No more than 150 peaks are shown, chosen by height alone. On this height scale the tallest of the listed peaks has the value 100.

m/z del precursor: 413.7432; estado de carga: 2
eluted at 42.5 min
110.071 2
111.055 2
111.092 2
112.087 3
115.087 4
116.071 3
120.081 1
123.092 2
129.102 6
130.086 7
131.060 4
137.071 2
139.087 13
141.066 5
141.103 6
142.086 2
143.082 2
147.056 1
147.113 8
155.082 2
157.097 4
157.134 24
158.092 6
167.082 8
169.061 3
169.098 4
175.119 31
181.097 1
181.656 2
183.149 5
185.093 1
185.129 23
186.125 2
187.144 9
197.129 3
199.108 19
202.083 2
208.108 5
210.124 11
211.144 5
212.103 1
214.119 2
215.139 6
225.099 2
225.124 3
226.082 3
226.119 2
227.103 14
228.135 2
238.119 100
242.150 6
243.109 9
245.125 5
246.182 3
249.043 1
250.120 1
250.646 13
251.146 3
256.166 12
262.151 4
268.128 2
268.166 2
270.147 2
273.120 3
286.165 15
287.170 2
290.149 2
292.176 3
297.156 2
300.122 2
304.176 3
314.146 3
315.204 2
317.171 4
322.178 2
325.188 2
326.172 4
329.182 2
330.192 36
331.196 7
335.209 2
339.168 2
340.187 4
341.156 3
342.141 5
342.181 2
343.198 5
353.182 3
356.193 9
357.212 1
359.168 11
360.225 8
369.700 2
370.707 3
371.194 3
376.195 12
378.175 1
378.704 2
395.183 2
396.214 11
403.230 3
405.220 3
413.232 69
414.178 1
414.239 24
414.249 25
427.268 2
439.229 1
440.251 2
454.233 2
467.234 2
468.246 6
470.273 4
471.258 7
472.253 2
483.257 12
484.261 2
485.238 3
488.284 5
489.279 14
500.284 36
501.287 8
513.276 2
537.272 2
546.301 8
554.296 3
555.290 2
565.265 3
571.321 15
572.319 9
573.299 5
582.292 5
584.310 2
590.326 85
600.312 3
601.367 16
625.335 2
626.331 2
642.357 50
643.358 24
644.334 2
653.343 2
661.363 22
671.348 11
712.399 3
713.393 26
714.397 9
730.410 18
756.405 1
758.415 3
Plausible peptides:
* LAAAPLDR	confident
Mods: none
Elemental formula: C36H63N11O11
Precursor error: +1.2 ppm
Source protein: Probable lipase LipD (lipD, P95290)
Position in protein: 175-182
Organism: Mycobacterium tuberculosis
Order not fixed by the main ion series: none
Ions assigned: 112.087 (R-NH3 immonium); 157.134 (a2); 158.092 (y1-NH3); 175.119 (y1); 185.129 (b2); 214.119 (int(AAA)); 250.646 (y4²⁺); 251.146 (y4²⁺ 13C); 256.166 (b3); 273.120 (y2-NH3); 286.165 (y5²⁺); 290.149 (y2); 326.172 (int(PLD)); 403.230 (y3); 483.257 (y4-NH3); 484.261 (y4-NH3 13C); 500.284 (y4); 501.287 (y4 13C); 554.296 (y5-NH3); 571.321 (y5); 625.335 (y6-NH3); 642.357 (y6); 643.358 (y6 13C); 713.393 (y7); 714.397 (y7 13C)

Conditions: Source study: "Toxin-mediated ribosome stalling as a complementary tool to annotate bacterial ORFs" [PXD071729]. organism=Mycobacterium tuberculosis H37Rv. Cultures induced with anhydrotetracycline 36 h, labelled with azidohomoalanine 12 h; newly synthesized proteins captured on alkyne click-chemistry resin, on-column trypsin digestion; label-free LC-MS/MS on Orbitrap Eclipse. The sample was digested using trypsin. Which instrument? Orbitrap Eclipse.